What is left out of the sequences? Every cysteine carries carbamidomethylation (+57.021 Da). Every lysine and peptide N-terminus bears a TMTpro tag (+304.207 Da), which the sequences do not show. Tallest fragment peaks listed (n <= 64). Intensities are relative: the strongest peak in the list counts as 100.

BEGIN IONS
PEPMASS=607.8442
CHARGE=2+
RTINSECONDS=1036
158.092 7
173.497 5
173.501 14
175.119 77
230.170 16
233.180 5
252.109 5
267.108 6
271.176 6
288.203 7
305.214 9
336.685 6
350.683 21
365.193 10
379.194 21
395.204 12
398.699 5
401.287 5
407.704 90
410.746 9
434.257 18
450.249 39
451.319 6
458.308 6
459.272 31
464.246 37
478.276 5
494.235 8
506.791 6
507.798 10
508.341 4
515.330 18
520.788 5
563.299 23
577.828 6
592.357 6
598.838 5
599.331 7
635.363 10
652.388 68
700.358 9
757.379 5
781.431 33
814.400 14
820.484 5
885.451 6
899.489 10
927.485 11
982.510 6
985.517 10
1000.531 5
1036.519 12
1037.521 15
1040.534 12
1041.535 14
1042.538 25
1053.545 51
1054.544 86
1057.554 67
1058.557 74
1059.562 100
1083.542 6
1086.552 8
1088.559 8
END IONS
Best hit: EEHGGLIR
Confidence: 99%
PTMs: only the fixed ones
Formula: C46[13C]7H88N14[15N]2O16
Calculated mass: 1213.6740 Da
Intensity explained: 42%
Bonds covered: 7 of 7
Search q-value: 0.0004
Protein's organism: Rattus norvegicus
Neutral mass: 1213.674 Da
Residues the ladder does not order: none
Peak identities: 158.092 (y1-NH3+); 175.119 (y1+); 252.109 (internal-HGG); 271.176 (y2-NH3+); 288.203 (y2+); 305.214 (intact tag); 365.193 (internal-HGGL); 379.194 (b4++); 398.699 (b5-H2O++); 401.287 (y3+); 407.704 (b5++); 434.257 (b1+); 458.308 (y4+); 464.246 (b6++); 515.330 (y5+); 520.788 (b7++); 563.299 (b2+); 598.838 (prec-H2O++); 599.331 (prec-NH3++); 635.363 (y6-NH3+); 652.388 (y6+); 700.358 (b3+); 757.379 (b4+); 781.431 (y7+); 814.400 (b5+); 899.489 (a6+); 927.485 (b6+)

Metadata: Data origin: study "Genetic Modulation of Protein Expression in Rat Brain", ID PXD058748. Taxonomy: Rattus norvegicus. Sample conditions: material: whole brain. Digestion of the proteins employed trypsin. Mass spectrometer: Orbitrap Fusion. Fragmentation method: HCD.